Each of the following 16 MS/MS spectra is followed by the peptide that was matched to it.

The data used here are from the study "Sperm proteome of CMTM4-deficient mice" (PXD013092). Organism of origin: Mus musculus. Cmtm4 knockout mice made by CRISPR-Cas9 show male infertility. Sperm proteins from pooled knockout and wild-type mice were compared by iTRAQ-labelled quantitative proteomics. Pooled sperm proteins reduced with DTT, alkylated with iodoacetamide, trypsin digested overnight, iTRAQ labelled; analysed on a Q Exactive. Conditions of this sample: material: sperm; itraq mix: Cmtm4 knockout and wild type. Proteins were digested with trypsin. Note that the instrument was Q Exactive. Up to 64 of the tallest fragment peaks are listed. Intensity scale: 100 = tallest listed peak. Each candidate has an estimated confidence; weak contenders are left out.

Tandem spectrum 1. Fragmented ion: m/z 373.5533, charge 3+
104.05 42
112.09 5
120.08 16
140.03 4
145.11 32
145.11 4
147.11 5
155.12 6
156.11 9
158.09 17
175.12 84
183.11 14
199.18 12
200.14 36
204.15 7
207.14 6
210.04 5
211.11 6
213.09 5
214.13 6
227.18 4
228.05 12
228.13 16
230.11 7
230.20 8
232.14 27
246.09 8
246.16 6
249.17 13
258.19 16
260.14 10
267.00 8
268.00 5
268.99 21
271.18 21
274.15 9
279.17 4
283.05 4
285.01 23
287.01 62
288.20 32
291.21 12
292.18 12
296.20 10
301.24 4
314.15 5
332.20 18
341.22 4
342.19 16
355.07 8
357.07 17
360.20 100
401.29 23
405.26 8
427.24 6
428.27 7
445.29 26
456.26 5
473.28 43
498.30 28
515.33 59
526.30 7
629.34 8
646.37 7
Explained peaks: 175.12 [y1], 288.20 [y2], 401.29 [y3], 515.33 [y4], 646.37 [y5], 232.14 [b1], 360.20 [b2], 473.28 [b3], 158.09 [y1-NH3], 271.18 [y2-NH3], 498.30 [y4-NH3], 629.34 [y5-NH3], 342.19 [b2-H2O], 456.26 [b3-NH3], 204.15 [a1], 332.20 [a2], 445.29 [a3], 199.18 [internal LI-CO], 200.14 [internal NL-CO], 227.18 [internal LI], 228.13 [internal NL], 246.09 [internal MN], 341.22 [internal NLI], 104.05 [imm. M], 112.09 [imm. R-NH3], 145.11 [intact tag]
Best match: [+144.1021]-SQLMNLIR [confident, 99%]
Chemical formula: C45[13C]3H87N14[15N]O13S | Calculated mass: 1117.6399 Da | Share of listed intensity explained: 63% | Order not fixed by the main ion series: none

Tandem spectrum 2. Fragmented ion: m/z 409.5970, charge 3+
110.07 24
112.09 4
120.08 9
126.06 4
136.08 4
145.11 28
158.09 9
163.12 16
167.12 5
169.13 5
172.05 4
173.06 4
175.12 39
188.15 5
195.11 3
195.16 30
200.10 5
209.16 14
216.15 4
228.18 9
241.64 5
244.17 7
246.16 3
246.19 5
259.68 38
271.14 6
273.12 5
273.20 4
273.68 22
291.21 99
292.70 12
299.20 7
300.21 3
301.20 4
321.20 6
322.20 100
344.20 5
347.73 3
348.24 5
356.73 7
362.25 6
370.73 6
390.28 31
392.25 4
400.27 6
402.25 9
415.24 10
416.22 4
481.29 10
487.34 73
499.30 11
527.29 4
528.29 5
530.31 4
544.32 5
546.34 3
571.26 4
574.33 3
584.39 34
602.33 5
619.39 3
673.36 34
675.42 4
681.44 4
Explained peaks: 291.21 [y1], 390.28 [y2], 487.34 [y3], 244.17 [y3^2], 584.39 [y4], 292.70 [y4^2], 681.44 [y5], 209.16 [b1^2], 273.68 [b2^2], 322.20 [b3^2], 370.73 [b4^2], 273.20 [y1-H2O], 167.12 [internal PP-CO], 195.11 [internal PP], 145.11 [intact tag]
Best match: [+144.1021]-K[+144.1021]EPPPVK[+144.1021] [confident, 99%]
Chemical formula: C49[13C]9H99N12[15N]3O13 | Calculated mass: 1225.7760 Da | Share of listed intensity explained: 52% | Order not fixed by the main ion series: none

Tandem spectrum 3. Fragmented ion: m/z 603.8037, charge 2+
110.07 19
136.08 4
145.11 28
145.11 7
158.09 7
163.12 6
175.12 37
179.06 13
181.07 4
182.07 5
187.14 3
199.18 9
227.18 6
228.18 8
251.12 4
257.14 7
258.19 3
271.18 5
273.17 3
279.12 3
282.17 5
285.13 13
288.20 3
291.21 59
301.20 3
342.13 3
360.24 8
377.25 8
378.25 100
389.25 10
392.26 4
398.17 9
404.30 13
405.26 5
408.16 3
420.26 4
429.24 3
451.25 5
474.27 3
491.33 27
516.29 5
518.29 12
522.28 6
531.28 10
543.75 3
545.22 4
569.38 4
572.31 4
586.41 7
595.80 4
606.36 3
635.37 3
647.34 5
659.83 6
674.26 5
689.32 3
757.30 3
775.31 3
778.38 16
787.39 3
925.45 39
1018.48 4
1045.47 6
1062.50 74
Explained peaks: 175.12 [y1], 288.20 [y2], 389.25 [y3], 518.29 [y4], 647.34 [y5], 778.38 [y6], 925.45 [y7], 282.17 [b1], 429.24 [b2], 689.32 [b4], 158.09 [y1-NH3], 271.18 [y2-NH3], 408.16 [internal FME], 110.07 [imm. H], 145.11 [intact tag]
Best match: [+144.1021]-HFMEETLR [confident, 99%]
Chemical formula: C50[13C]3H83N14[15N]O15S | Calculated mass: 1205.5985 Da | Share of listed intensity explained: 28% | Order not fixed by the main ion series: none

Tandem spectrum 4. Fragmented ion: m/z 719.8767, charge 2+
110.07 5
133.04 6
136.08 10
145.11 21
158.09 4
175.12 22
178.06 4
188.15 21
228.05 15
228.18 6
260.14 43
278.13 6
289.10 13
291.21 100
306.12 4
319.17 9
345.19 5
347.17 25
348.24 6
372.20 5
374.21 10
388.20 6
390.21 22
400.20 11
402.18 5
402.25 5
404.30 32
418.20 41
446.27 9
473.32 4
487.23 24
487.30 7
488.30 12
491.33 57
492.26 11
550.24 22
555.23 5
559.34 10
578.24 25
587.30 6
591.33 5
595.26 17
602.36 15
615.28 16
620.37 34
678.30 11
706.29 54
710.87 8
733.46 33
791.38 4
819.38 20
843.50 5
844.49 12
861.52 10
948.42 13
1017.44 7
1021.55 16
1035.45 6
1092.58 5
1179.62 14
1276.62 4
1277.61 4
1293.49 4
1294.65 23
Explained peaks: 291.21 [y1], 404.30 [y2], 491.33 [y3], 620.37 [y4], 733.46 [y5], 861.52 [y6], 1021.55 [y7], 1092.58 [y8], 1179.62 [y9], 260.14 [b1], 347.17 [b2], 418.20 [b3], 578.24 [b4], 706.29 [b5], 819.38 [b6], 948.42 [b7], 1035.45 [b8], 473.32 [y3-H2O], 602.36 [y4-H2O], 843.50 [y6-H2O], 844.49 [y6-NH3], 400.20 [b3-H2O], 1017.44 [b8-H2O], 319.17 [a2], 390.21 [a3], 550.24 [a4], 678.30 [a5], 791.38 [a6], 710.87 [precursor-H2O^2], 289.10 [internal C[+57.0215]Q], 402.18 [internal C[+57.0215]QL], 133.04 [imm. C(cam)], 145.11 [intact tag]
Best match: [+144.1021]-DSAC[+57.0215]QLESLK[+144.1021] [confident, 99%]
Chemical formula: C54[13C]6H103N15[15N]2O21S | Calculated mass: 1437.7377 Da | Share of listed intensity explained: 71% | Order not fixed by the main ion series: none

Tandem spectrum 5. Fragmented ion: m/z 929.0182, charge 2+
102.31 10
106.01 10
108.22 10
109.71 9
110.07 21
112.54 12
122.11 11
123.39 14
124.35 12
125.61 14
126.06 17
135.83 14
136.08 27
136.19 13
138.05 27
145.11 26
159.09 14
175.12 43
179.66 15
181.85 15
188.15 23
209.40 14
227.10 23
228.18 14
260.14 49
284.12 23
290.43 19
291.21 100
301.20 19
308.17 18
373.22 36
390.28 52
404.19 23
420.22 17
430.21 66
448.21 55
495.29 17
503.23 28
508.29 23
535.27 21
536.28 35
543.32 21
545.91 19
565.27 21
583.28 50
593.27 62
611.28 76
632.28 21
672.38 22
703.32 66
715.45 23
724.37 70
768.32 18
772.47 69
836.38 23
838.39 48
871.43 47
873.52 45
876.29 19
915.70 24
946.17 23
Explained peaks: 291.21 [y1], 390.28 [y2], 715.45 [y5], 772.47 [y6], 873.52 [y7], 260.14 [b1], 448.21 [b3], 611.28 [b4], 724.37 [b5], 871.43 [b6], 430.21 [b3-H2O], 593.27 [b4-H2O], 420.22 [a3], 583.28 [a4], 227.10 [internal PE], 284.12 [internal GPE], 136.08 [imm. Y], 145.11 [intact tag]
Best match: [+144.1021]-DTSYLFITGPEVVK[+144.1021] [confident, 99%]
Chemical formula: C81[13C]6H137N17[15N]2O25 | Calculated mass: 1856.0175 Da | Share of listed intensity explained: 50% | Order not fixed by the main ion series: T2-S3, P10-V12

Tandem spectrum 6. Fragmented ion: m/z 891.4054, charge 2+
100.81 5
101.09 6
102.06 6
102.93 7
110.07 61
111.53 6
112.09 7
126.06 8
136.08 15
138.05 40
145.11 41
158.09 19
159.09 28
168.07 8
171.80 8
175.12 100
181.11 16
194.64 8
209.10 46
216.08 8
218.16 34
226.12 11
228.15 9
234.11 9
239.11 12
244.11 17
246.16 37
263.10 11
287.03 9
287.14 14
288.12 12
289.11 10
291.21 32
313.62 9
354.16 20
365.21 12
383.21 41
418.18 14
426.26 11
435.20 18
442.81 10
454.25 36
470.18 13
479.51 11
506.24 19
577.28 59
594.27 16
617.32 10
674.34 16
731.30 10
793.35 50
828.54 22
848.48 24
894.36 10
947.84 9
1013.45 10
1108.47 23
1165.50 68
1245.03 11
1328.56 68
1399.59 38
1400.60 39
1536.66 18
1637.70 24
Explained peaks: 175.12 [y1], 435.20 [y3], 506.24 [y4], 577.28 [y5], 793.35 [y7], 1108.47 [y9], 1165.50 [y10], 1328.56 [y11], 1399.59 [y12], 1536.66 [y13], 246.16 [b1], 383.21 [b2], 454.25 [b3], 617.32 [b4], 674.34 [b5], 158.09 [y1-NH3], 287.14 [y2-NH3], 418.18 [y3-NH3], 365.21 [b2-H2O], 594.27 [b9-H2O^2], 218.16 [a1], 426.26 [a3], 181.11 [internal HA-CO], 209.10 [internal HA], 244.11 [internal GW], 288.12 [internal SEA], 102.06 [imm. E], 110.07 [imm. H], 112.09 [imm. R-NH3], 136.08 [imm. Y], 159.09 [imm. W], 145.11 [intact tag], 1400.60 [y12 iso1]
Best match: [+144.1021]-THAYGWESEAAMER [confident, 99%]
Chemical formula: C74[13C]3H112N21[15N]O25S | Calculated mass: 1780.7961 Da | Share of listed intensity explained: 72% | Order not fixed by the main ion series: W6-E7, S8-E9, M12-E13

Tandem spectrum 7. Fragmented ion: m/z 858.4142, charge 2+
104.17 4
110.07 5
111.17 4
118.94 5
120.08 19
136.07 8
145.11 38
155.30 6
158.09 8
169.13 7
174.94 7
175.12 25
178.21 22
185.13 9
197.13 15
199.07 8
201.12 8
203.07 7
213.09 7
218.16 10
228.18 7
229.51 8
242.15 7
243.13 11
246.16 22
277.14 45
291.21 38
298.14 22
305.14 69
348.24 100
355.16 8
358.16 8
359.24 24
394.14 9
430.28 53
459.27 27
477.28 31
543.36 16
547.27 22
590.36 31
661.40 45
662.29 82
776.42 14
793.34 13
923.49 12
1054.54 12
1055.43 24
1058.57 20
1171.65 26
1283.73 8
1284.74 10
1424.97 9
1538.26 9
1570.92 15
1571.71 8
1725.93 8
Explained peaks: 291.21 [y1], 348.24 [y2], 477.28 [y3], 590.36 [y4], 661.40 [y5], 776.42 [y6], 923.49 [y7], 1054.54 [y8], 305.14 [b1], 547.27 [b3], 662.29 [b4], 793.34 [b5], 1055.43 [b7], 459.27 [y3-H2O], 277.14 [a1], 185.13 [internal AL], 243.13 [internal LE], 358.16 [internal LED], 394.14 [internal DMF], 120.08 [imm. F], 145.11 [intact tag]
Best match: [+144.1021]-C[+57.0215]LEDMFDALEGK[+144.1021] [confident, 99%]
Chemical formula: C68[13C]6H118N16[15N]2O24S2 | Calculated mass: 1714.8150 Da | Share of listed intensity explained: 60% | Order not fixed by the main ion series: L2-E3

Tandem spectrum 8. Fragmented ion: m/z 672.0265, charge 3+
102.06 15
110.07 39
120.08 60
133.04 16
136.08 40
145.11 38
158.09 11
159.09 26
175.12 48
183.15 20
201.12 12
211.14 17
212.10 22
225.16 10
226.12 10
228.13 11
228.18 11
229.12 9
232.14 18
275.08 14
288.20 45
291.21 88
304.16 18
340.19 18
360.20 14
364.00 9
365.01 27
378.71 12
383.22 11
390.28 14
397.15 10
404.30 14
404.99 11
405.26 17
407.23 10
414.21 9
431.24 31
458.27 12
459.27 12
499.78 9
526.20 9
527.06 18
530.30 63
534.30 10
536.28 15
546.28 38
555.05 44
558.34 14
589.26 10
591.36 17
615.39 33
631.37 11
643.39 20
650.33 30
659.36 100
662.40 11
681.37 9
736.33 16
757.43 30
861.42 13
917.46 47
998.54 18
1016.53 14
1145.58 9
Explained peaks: 175.12 [y1], 360.20 [y3], 431.24 [y4], 530.30 [y5], 643.39 [y6], 757.43 [y7], 917.46 [y8], 1016.53 [y9], 1145.58 [y10], 383.22 [b2], 546.28 [b3], 659.36 [b4], 378.71 [b5^2], 998.54 [b7], 499.78 [b7^2], 158.09 [y1-NH3], 414.21 [y4-NH3], 631.37 [a4], 228.13 [internal VAG], 340.19 [internal PLE], 102.06 [imm. E], 110.07 [imm. H], 133.04 [imm. C(cam)], 136.08 [imm. Y], 145.11 [intact tag]
Best match: [+144.1021]-HTYLPLEVC[+57.0215]NIVAGQR [confident, 99%]
Chemical formula: C86[13C]3H144N25[15N]O25S | Calculated mass: 2013.0588 Da | Share of listed intensity explained: 47% | Order not fixed by the main ion series: H1-T2, G14-Q15

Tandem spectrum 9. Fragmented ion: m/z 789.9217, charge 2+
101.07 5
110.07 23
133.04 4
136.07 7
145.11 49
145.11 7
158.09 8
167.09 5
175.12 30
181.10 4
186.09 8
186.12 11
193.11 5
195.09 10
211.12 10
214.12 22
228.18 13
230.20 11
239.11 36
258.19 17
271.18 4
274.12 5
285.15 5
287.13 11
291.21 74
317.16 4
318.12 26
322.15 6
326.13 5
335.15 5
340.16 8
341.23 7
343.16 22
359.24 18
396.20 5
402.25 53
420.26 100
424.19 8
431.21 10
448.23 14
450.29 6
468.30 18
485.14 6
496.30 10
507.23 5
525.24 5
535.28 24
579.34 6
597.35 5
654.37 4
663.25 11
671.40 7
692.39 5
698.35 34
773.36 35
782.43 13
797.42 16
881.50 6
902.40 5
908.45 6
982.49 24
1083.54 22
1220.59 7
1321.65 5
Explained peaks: 291.21 [y1], 420.26 [y2], 535.28 [y3], 698.35 [y4], 797.42 [y5], 982.49 [y7], 1083.54 [y8], 1321.65 [y10], 258.19 [b1], 359.24 [b2], 496.30 [b3], 597.35 [b4], 654.37 [b5], 782.43 [b6], 881.50 [b7], 402.25 [y2-H2O], 908.45 [y6-NH3], 341.23 [b2-H2O], 579.34 [b4-H2O], 230.20 [a1], 468.30 [a3], 158.09 [internal GQ-CO], 186.09 [internal GQ], 211.12 [internal TH-CO], 239.11 [internal TH], 285.15 [internal GQV], 287.13 [internal TGQ], 322.15 [internal THT-H2O], 340.16 [internal THT], 424.19 [internal HTGQ], 101.07 [imm. Q], 110.07 [imm. H], 136.07 [imm. Y], 145.11 [intact tag]
Best match: [+144.1021]-ITHTGQVYDEK[+144.1021] [confident, 99%]
Chemical formula: C64[13C]6H111N17[15N]2O22 | Calculated mass: 1577.8293 Da | Share of listed intensity explained: 68% | Order not fixed by the main ion series: none

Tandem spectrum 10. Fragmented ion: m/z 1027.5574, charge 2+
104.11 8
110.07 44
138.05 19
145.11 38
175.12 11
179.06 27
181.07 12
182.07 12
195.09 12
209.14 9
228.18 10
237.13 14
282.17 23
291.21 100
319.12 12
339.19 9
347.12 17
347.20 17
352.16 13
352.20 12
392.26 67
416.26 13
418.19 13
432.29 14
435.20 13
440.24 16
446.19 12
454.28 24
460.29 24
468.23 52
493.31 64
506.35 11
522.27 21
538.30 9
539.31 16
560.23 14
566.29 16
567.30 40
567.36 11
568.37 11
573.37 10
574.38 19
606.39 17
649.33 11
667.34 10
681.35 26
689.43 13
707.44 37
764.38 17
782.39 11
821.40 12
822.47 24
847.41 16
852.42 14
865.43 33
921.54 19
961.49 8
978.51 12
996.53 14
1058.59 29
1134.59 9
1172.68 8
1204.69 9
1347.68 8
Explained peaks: 291.21 [y1], 392.26 [y2], 493.31 [y3], 606.39 [y4], 707.44 [y5], 822.47 [y6], 921.54 [y7], 1058.59 [y8], 282.17 [b1], 339.19 [b2], 468.23 [b3], 567.30 [b4], 681.35 [b5], 782.39 [b6], 996.53 [b8], 1347.68 [b11], 689.43 [y5-H2O], 764.38 [b6-H2O], 865.43 [b7-H2O], 978.51 [b8-H2O], 440.24 [a3], 539.31 [a4], 209.14 [internal HV-CO], 237.13 [internal HV], 352.16 [internal HVD], 352.20 [internal TLH], 110.07 [imm. H], 145.11 [intact tag]
Best match: [+144.1021]-HGEVNTTLHVDTLTTK[+144.1021] [confident, 99%]
Chemical formula: C83[13C]6H148N24[15N]2O29 | Calculated mass: 2053.1048 Da | Share of listed intensity explained: 61% | Order not fixed by the main ion series: T7-L8

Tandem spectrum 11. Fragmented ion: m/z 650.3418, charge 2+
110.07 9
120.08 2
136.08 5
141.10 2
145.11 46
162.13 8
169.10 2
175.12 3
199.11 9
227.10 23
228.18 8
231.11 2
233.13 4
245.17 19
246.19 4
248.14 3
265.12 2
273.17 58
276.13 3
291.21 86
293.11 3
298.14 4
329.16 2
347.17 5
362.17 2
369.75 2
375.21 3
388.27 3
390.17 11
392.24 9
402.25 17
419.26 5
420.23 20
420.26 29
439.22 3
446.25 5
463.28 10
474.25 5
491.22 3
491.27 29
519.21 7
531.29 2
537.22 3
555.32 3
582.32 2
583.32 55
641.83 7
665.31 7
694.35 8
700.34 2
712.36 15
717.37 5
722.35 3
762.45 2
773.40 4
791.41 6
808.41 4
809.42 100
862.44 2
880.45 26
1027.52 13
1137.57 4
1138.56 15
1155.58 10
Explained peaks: 291.21 [y1], 420.26 [y2], 583.32 [y3], 712.36 [y4], 809.42 [y5], 880.45 [y6], 1027.52 [y7], 273.17 [b1], 420.23 [b2], 491.27 [b3], 717.37 [b5], 402.25 [y2-H2O], 694.35 [y4-H2O], 791.41 [y5-H2O], 862.44 [y6-H2O], 474.25 [b3-NH3], 700.34 [b5-NH3], 245.17 [a1], 392.24 [a2], 463.28 [a3], 641.83 [precursor-NH3^2], 141.10 [internal AP-CO], 169.10 [internal AP], 199.11 [internal PE-CO], 227.10 [internal PE], 265.12 [internal EY-CO], 293.11 [internal EY], 298.14 [internal APE], 390.17 [internal PEY], 519.21 [internal PEYE], 120.08 [imm. F], 136.08 [imm. Y], 145.11 [intact tag]
Best match: [+144.1021]-QFAPEYEK[+144.1021] [confident, 99%]
Chemical formula: C55[13C]6H90N12[15N]2O17 | Calculated mass: 1298.6750 Da | Share of listed intensity explained: 82% | Order not fixed by the main ion series: none

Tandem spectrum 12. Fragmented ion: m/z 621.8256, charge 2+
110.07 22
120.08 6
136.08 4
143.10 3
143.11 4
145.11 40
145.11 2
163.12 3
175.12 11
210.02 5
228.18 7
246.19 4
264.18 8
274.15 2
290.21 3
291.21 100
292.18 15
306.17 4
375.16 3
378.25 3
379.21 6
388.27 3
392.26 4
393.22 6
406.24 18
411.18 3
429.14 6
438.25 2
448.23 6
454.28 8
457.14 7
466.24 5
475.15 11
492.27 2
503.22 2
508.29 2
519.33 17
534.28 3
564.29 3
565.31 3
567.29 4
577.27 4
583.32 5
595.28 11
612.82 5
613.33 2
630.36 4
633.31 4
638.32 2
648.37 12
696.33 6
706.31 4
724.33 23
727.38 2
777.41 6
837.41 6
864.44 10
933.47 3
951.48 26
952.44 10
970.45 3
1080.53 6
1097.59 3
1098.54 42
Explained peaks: 291.21 [y1], 406.24 [y2], 519.33 [y3], 648.37 [y4], 777.41 [y5], 864.44 [y6], 951.48 [y7], 292.18 [b1], 379.21 [b2], 466.24 [b3], 595.28 [b4], 724.33 [b5], 837.41 [b6], 952.44 [b7], 630.36 [y4-H2O], 933.47 [y7-H2O], 448.23 [b3-H2O], 577.27 [b4-H2O], 706.31 [b5-H2O], 264.18 [a1], 438.25 [a3], 567.29 [a4], 696.33 [a5], 612.82 [precursor-H2O^2], 120.08 [imm. F], 145.11 [intact tag]
Best match: [+144.1021]-FSSEELDK[+144.1021] [confident, 99%]
Chemical formula: C49[13C]6H87N11[15N]2O19 | Calculated mass: 1241.6383 Da | Share of listed intensity explained: 62% | Order not fixed by the main ion series: none

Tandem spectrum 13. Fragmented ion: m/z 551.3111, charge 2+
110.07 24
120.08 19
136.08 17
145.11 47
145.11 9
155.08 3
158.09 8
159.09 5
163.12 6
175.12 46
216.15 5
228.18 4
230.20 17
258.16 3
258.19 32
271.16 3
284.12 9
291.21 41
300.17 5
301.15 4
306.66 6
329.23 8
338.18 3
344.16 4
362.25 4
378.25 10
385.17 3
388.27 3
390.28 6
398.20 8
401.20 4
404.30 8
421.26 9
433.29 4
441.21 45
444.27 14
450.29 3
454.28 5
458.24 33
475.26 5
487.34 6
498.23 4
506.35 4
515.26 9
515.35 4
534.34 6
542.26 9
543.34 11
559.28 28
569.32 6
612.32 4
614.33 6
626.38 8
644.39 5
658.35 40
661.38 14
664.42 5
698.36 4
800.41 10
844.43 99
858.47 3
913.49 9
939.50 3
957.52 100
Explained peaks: 175.12 [y1], 458.24 [y4], 559.28 [y5], 658.35 [y6], 844.43 [y7], 258.19 [b1], 444.27 [b2], 543.34 [b3], 644.39 [b4], 158.09 [y1-NH3], 344.16 [y3-NH3], 441.21 [y4-NH3], 542.26 [y5-NH3], 626.38 [b4-H2O], 230.20 [a1], 515.35 [a3], 155.08 [internal PG], 284.12 [internal PGE], 385.17 [internal TPGE], 159.09 [imm. W], 145.11 [intact tag]
Best match: [+144.1021]-LWVTPGER [confident, 99%]
Chemical formula: C48[13C]3H80N13[15N]O13 | Calculated mass: 1100.6100 Da | Share of listed intensity explained: 53% | Order not fixed by the main ion series: P5-E7

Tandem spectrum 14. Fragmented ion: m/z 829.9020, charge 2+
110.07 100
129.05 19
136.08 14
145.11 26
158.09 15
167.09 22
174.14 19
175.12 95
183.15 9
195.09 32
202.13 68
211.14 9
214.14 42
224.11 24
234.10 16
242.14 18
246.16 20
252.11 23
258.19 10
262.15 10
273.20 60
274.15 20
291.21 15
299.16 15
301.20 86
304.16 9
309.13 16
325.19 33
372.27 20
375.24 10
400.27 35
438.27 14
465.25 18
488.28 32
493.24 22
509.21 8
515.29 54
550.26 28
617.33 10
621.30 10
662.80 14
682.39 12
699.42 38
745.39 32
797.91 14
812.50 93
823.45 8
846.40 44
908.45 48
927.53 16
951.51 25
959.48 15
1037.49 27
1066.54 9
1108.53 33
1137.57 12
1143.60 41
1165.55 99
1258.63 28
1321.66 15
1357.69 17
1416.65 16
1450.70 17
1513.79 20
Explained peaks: 175.12 [y1], 246.16 [y2], 823.45 [y7], 951.51 [y8], 1066.54 [y9], 1137.57 [y10], 274.15 [b1], 158.09 [y1-NH3], 1321.66 [y12-CH4SO], 797.91 [precursor-CH4SO^2], 136.08 [imm. Y], 145.11 [intact tag]
Best match: [+144.1021]-EM[+15.9949]TADQGLYMLAR [fairly confident, 90%]
Chemical formula: C67[13C]3H115N18[15N]O23S2 | Calculated mass: 1657.7926 Da | Share of listed intensity explained: 15% | Order not fixed by the main ion series: M2-T3, G7-L11

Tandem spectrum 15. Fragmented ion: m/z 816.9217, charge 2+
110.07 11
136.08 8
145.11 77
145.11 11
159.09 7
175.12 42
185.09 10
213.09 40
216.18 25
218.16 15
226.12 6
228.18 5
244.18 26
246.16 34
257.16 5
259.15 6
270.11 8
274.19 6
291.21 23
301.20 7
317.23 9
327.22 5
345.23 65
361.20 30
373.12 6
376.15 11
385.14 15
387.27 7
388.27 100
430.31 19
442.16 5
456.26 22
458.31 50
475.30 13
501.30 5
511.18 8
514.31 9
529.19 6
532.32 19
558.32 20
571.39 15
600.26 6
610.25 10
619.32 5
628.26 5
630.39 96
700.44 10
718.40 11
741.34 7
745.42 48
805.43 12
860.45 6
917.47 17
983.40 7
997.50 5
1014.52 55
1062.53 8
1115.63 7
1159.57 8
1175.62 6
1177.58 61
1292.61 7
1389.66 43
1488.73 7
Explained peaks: 175.12 [y1], 274.19 [y2], 387.27 [y3], 630.39 [y6], 745.42 [y7], 860.45 [y8], 917.47 [y9], 1014.52 [y10], 1177.58 [y11], 1292.61 [y12], 1389.66 [y13], 244.18 [b1], 456.26 [b3], 619.32 [b4], 257.16 [y2-NH3], 997.50 [y10-NH3], 1159.57 [y11-H2O], 216.18 [a1], 270.11 [internal PGD], 376.15 [internal PDY], 385.14 [internal PGDD], 442.16 [internal PGDDG], 529.19 [internal PGDDGS], 136.08 [imm. Y], 145.11 [intact tag]
Best match: [+144.1021]-VPDYPGDDGSVLVR [confident, 99%]
Chemical formula: C69[13C]3H113N18[15N]O24 | Calculated mass: 1631.8277 Da | Share of listed intensity explained: 49% | Order not fixed by the main ion series: G9-V11

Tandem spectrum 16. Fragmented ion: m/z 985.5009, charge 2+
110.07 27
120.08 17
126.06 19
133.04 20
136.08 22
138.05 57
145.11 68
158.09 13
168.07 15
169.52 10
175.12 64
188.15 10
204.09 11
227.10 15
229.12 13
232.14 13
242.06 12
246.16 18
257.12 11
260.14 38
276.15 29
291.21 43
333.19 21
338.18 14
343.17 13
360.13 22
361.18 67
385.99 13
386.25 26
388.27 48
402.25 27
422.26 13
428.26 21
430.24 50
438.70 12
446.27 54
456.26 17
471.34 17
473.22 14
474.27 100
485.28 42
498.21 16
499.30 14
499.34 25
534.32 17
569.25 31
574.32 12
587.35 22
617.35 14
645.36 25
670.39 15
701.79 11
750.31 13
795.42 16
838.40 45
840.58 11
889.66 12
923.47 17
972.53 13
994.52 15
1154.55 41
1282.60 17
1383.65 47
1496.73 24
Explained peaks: 175.12 [y1], 338.18 [y2], 498.21 [y3], 569.25 [y4], 795.42 [y6], 923.47 [y7], 994.52 [y8], 1154.55 [y9], 1282.60 [y10], 1383.65 [y11], 1496.73 [y12], 260.14 [b1], 361.18 [b2], 474.27 [b3], 587.35 [b4], 158.09 [y1-NH3], 343.17 [b2-H2O], 456.26 [b3-H2O], 670.39 [b5-H2O], 232.14 [a1], 333.19 [a2], 446.27 [a3], 360.13 [internal QC[+57.0215]A], 473.22 [internal C[+57.0215]AQI], 133.04 [imm. C(cam)], 136.08 [imm. Y], 145.11 [intact tag]
Best match: [+144.1021]-DTLITQC[+57.0215]AQILAC[+57.0215]YR [confident, 99%]
Chemical formula: C81[13C]3H140N23[15N]O26S2 | Calculated mass: 1968.9883 Da | Share of listed intensity explained: 51% | Order not fixed by the main ion series: none